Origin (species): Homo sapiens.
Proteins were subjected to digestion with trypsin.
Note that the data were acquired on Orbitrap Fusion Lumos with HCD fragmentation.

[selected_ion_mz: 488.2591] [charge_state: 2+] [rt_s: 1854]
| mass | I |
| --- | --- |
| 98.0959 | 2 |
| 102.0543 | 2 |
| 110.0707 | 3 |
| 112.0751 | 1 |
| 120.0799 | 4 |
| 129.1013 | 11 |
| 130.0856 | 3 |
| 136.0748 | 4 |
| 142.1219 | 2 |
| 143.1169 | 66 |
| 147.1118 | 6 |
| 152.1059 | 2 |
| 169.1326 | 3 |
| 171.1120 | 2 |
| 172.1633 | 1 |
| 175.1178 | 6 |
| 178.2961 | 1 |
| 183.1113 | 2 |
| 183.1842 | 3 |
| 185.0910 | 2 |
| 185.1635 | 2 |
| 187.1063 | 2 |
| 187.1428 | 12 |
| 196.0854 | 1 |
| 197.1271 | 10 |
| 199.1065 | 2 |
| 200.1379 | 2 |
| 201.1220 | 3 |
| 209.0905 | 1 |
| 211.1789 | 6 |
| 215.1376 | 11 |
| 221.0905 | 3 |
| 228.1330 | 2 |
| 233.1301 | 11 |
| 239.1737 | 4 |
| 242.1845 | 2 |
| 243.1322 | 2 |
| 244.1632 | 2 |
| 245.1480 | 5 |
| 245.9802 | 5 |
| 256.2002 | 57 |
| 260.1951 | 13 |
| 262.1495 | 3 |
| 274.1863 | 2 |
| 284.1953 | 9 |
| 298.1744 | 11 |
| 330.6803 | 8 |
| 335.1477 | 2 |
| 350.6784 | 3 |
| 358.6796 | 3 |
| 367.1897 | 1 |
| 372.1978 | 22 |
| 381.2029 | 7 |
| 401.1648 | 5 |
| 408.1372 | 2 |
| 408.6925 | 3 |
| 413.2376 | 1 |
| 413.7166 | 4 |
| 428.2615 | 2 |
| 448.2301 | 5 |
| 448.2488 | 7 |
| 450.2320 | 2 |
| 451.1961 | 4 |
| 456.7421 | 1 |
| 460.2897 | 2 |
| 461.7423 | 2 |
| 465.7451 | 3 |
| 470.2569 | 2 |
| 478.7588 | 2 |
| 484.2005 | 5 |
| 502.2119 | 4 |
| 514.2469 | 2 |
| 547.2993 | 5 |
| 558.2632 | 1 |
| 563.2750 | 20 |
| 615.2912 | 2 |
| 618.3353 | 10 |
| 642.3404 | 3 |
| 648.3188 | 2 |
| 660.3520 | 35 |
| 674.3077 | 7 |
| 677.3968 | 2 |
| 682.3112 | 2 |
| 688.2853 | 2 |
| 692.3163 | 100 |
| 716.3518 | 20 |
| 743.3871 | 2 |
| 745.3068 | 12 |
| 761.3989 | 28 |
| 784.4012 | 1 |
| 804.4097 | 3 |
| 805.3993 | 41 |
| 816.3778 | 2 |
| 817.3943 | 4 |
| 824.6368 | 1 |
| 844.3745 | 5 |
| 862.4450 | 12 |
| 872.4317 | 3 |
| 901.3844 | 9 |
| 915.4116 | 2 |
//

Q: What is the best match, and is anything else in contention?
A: [Carbamidomethyl]-LLEDSVSR
Confidence: strong
Other contenders: none in contention

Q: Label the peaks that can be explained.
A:
- y1 +R, 175.1178
- y2 +S, 262.1495
- y4 +SV, 448.2488
- y5 +D, 563.2750
- y6 +E, 692.3163
- y7 +L, 805.3993
- b1 +[Carbamidomethyl]-L, 171.1120
- b2 +L, 284.1953
- b3 +E, 413.2376
- b5 +DS, 615.2912
- y6-18, 674.3077
- a1, 143.1169
- a2, 256.2002
- int. SV, 187.1063
- int. LE-28, 215.1376
- int. LE, 243.1322
- imm(E), 102.0543